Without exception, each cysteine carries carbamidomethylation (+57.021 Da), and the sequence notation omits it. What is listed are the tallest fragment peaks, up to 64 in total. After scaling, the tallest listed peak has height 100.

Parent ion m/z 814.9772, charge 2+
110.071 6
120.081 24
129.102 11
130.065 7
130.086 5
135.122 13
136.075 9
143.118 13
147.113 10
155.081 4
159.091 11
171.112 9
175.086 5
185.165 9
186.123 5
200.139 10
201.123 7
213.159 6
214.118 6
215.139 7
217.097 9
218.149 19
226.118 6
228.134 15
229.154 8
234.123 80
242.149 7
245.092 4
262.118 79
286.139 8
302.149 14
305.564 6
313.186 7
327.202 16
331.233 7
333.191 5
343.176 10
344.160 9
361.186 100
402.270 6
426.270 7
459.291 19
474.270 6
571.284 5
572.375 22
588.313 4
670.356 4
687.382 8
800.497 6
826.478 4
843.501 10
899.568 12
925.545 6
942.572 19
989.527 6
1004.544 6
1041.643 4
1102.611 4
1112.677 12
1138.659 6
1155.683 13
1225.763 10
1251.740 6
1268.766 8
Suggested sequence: NFVINVVNR(+0.98)LGAIAK, 90%
Mods: citrullination on R9
Calculated mass: 1627.9410 Da
Protein match: Collagen alpha-2(VI) chain (Col6a2, Q02788)
Taxon: Mus musculus
Measured neutral mass: 1627.940 Da
Annotation: b3+ at 361.186, a2+ at 234.123, b2+ at 262.118, F immonium at 120.081, y6+ at 572.375, y9+ at 942.572, y5+ at 459.291, y2+ at 218.149, internal VIN at 327.202, internal IN at 228.134, internal LG-CO at 143.118, y11+ at 1155.683, y1-H2O+ at 129.102, y1+ at 147.113, y2-H2O+ at 200.139, b3-H2O+ at 343.176, y8+ at 843.501, internal LG at 171.112, internal VI-CO at 185.165, b3-NH3+ at 344.160, y12+ at 1268.766, b6+ at 687.382, y3+ at 331.233, internal VINV at 426.270, y2-NH3+ at 201.123, internal LGA at 242.149, internal NVV at 313.186, b4+ at 474.270, y4+ at 402.270, y12-NH3+ at 1251.740, y9-NH3+ at 925.545, y11-NH3+ at 1138.659, internal VI at 213.159, internal NV at 214.118, a3+ at 333.191, internal NV-CO at 186.123, y1-NH3+ at 130.086, b5-NH3+ at 571.284, y10+ at 1041.643, b5+ at 588.313, y8-NH3+ at 826.478, b6-NH3+ at 670.356, b2-NH3+ at 245.092

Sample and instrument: Taxon: Mus musculus. Cleavage enzyme: trypsin. How were the ions fragmented? By HCD.